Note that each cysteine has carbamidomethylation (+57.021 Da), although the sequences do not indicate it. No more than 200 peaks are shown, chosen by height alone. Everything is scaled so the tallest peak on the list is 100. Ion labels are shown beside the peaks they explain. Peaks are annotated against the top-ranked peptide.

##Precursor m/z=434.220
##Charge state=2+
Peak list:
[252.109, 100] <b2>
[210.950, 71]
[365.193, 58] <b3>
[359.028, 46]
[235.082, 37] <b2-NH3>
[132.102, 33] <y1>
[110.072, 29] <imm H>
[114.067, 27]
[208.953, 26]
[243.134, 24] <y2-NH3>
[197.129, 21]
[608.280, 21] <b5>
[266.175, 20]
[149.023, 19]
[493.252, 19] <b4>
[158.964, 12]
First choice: NHLQDQL
Certainty: very high
Modified residues: none
Share of listed intensity explained: 57%
Bonds covered: 5 of 6
Protein match: Lipoprotein(a) like 2, pseudogene (Lpal2, D3ZVB6)
Protein's organism: Rattus norvegicus
Observed mass: 866.425 Da
Stretches of unproven order: N1-H2

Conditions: Species: Rattus norvegicus. Peptides were produced with trypsin as the protease.